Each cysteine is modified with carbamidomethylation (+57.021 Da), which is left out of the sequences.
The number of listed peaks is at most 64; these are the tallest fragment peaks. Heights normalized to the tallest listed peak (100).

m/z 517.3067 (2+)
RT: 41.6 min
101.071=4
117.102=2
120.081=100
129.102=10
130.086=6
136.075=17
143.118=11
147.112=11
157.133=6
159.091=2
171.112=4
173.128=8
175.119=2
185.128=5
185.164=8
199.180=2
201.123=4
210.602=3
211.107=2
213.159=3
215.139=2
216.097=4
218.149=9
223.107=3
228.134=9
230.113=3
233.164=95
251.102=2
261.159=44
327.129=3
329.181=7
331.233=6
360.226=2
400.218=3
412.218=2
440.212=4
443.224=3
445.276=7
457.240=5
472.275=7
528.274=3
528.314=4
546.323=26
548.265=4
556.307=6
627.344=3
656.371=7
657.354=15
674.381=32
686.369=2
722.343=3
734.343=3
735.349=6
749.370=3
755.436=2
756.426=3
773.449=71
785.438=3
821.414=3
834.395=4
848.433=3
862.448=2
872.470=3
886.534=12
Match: FIVDVKANK
Confidence: 95%
Alternatives: none
Modified residues: none
Theoretical neutral mass: 1032.5968 Da
Precursor mass error: +2.0 ppm
Explained intensity: 67%
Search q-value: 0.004
Observed mass: 1032.599 Da
Fragment annotation:
m/z 147.112: y1
m/z 674.381: y6
m/z 886.534: y8
m/z 261.159: b2
m/z 360.226: b3
m/z 773.449: b7
m/z 129.102: y1-H2O
m/z 130.086: y1-NH3
m/z 656.371: y6-H2O
m/z 657.354: y6-NH3
m/z 329.181: y6-NH3++
m/z 457.240: b4-H2O
m/z 556.307: b5-H2O
m/z 755.436: b7-H2O
m/z 756.426: b7-NH3
m/z 233.164: a2
m/z 185.164: int. IV-CO
m/z 213.159: int. IV
m/z 120.081: immonium F

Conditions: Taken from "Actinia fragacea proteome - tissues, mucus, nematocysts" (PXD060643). The analysed material came from Actinia fragacea. Experimental condition: material: nematocysts; extract: SDT buffer protein extract, trypsin digest. Proteins were subjected to digestion with trypsin. For these measurements the instrument was Q Exactive HF.